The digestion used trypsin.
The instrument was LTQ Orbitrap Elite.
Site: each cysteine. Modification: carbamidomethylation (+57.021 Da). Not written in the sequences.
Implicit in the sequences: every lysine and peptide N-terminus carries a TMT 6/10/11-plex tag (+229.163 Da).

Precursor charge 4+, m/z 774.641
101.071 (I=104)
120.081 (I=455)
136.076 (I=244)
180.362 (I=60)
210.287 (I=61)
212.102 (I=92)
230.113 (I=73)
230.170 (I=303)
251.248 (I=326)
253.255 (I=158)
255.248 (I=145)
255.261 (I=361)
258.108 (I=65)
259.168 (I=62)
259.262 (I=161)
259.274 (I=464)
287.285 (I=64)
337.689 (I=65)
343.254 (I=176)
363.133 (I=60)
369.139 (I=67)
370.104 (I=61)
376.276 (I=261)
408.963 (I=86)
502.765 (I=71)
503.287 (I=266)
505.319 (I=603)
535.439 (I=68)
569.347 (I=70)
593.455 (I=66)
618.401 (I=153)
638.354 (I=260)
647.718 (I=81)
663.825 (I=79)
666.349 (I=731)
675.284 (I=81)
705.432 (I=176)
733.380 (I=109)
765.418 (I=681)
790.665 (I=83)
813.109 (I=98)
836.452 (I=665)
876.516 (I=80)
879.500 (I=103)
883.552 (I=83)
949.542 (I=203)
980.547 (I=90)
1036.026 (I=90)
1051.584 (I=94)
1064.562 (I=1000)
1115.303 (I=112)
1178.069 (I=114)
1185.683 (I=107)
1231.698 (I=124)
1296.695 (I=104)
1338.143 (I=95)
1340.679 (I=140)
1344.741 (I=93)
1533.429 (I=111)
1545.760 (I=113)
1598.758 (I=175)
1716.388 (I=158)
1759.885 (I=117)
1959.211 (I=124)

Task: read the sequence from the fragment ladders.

Precursor (4+) at m/z 774.641: neutral mass 3094.535 Da.

y series | from C-terminus | start H2O + H+ (19.018):
y1 376.276: +357.258 = K(+229.16)
y2 505.319: +129.043 = E
y3 618.401: +113.082 = L/I
y4 705.432: +87.031 = S
y6 879.500: +174.068 = a gap consistent with S + S
y7 980.547: +101.047 = T
y8 1051.584: +71.037 = A
MH+ minus the last y ion: 2043.96 = residues left unassigned

Beginning at a proton (1.007), read the b ions from the N-terminus:
b1 343.254: +342.247 = L/I with the terminal +229.16
b2 503.287: +160.033 = C(+57.02)
b3 666.349: +163.062 = Y
b4 765.418: +99.069 = V
b5 836.452: +71.034 = A
b6 949.542: +113.090 = L/I
b7 1064.562: +115.020 = D
b9 1340.679: +276.117 = a gap that may be E + F (this step gives no order)

From b 1340.679, y 1051.584 and the neutral mass: 704.29 = residues left unassigned

That gives LCYVALD<276.117><704.29>AT<174.068>SLEK; these steps do not settle the rest. L stands for leucine or isoleucine, which have the same mass.

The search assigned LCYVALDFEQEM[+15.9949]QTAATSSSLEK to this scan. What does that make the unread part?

276.117: FE, 276.111 by calculation
704.29: QEM[+15.9949]QTA, 704.280 by calculation
174.068: SS, 174.064 by calculation
Calculated mass 3094.524 Da; observed 3094.535 Da.

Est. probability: 0.99
Peak identities: Imm-Q at 101.071, Imm-F at 120.081, Imm-Y at 136.076, QT-H2O internal at 212.102, QT internal at 230.113, whole tag at 230.170, EQ internal at 258.108, b1 at 343.254, y1 at 376.276, b2 at 503.287, y2 at 505.319, y3 at 618.401, a3 at 638.354, b3 at 666.349, y4 at 705.432, b4 at 765.418, b5 at 836.452, y6 at 879.500, b6 at 949.542, y7 at 980.547, y8 at 1051.584, b7 at 1064.562, b9 at 1340.679